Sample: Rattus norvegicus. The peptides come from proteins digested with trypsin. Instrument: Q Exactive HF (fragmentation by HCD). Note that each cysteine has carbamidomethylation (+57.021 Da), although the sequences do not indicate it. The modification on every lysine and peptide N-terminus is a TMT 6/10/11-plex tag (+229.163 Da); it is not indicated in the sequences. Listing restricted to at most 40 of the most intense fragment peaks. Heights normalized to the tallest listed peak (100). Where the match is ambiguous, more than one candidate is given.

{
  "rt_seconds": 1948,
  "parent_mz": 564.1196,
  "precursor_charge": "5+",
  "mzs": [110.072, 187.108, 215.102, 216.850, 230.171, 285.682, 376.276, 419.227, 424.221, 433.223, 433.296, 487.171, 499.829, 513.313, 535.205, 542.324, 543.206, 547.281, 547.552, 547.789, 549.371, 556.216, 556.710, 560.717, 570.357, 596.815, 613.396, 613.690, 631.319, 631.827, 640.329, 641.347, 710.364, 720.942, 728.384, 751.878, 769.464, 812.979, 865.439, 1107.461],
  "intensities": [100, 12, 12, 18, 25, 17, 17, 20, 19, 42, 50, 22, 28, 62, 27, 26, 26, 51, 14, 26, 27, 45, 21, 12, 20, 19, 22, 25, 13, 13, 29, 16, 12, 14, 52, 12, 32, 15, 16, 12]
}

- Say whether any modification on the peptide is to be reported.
  Negative.

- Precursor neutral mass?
  It comes to 2815.562 Da, via (m/z − 1.00728) × 5.

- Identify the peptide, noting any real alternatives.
  TYFSHIDVSPGSAQVKAHGK [0.99]

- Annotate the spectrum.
  376.276 = y1, 433.296 = y2, 570.357 = y3, 285.682 = y3²⁺, 499.829 = y5²⁺, 549.371 = y6²⁺, 613.396 = y7²⁺, 720.942 = y10²⁺, 769.464 = y11²⁺, 513.313 = y11³⁺, 812.979 = y12²⁺, 542.324 = y12³⁺, 613.690 = y14³⁺, 641.347 = b3, 728.384 = b4, 865.439 = b5, 433.223 = b5²⁺, 547.281 = b7²⁺, 596.815 = b8²⁺, 640.329 = b9²⁺, 710.364 = b4-H2O, 424.221 = b5-H2O²⁺, 631.319 = b9-H2O²⁺, 751.878 = b12-H2O²⁺, 560.717 = prec-NH3⁵⁺, 187.108 = int VS, 215.102 = int DV, 110.072 = Imm-H, 230.171 = whole tag

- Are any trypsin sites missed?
  Number missed: 1, directly after K16.

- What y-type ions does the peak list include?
  y1, y2, y3, y5, y6, y7, y10, y11, y12 and y14.

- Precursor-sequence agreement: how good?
  Theory gives m/z 564.1191; the error is then +0.9 ppm.

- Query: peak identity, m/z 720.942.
  The ion observed at m/z 720.942 is y10²⁺. It represents the last 10 residues (GSAQVKAHGK), charge 2+.